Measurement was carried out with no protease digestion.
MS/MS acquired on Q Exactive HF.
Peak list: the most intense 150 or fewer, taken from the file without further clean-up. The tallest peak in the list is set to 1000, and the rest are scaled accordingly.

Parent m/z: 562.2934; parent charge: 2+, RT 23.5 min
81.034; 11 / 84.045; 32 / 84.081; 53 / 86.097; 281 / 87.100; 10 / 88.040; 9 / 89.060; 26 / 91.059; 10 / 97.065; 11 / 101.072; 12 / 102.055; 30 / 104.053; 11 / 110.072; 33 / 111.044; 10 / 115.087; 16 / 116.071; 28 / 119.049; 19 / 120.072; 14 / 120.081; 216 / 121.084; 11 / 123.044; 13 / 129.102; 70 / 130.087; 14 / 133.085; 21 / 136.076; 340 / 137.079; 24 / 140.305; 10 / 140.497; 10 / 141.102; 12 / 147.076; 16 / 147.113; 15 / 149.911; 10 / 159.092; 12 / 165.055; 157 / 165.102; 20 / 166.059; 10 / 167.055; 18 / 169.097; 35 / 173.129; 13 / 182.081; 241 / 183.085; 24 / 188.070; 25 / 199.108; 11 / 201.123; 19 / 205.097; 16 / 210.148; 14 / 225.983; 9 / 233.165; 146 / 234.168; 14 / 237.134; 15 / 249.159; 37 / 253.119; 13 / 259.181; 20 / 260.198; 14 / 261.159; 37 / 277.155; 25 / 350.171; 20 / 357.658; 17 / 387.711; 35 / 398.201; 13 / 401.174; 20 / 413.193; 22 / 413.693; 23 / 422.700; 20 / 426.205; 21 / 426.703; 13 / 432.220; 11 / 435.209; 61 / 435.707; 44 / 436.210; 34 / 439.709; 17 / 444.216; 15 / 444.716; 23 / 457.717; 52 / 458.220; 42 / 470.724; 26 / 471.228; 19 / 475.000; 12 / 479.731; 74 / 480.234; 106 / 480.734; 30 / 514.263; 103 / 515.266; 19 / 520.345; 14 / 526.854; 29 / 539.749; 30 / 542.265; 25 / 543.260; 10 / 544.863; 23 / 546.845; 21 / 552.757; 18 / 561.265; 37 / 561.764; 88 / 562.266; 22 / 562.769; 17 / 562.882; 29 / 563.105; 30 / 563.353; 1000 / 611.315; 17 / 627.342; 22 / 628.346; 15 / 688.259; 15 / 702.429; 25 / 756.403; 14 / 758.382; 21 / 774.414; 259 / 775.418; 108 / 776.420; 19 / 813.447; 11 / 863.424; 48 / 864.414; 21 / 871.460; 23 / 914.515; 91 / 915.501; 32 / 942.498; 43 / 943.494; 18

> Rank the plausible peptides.
FILREDPAY, probability 0.90

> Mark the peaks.
182.081  y1 +Y
253.119  y2 +A
350.171  y3 +P
863.424  y7
432.220  y7^2+
261.159  b2 +FI
774.414  b6
387.711  b6^2+
871.460  b7 +P
942.498  b8 +A
756.403  b6-H2O
233.165  a2
914.515  a8
141.102  internal PA-CO
169.097  internal PA
514.263  internal LRED
84.045  Imm-E-H2O
86.097  Imm-L/I
88.040  Imm-D
102.055  Imm-E
120.081  Imm-F
136.076  Imm-Y
87.100  Imm-L/I isotope
121.084  Imm-F isotope
137.079  Imm-Y isotope
183.085  y1 isotope
234.168  a2 isotope
515.266  internal LRED isotope
775.418  b6 isotope
776.420  b6 2nd isotope
943.494  b8 isotope

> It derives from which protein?
Pleckstrin (PLEK, P08567), residues 266 to 274.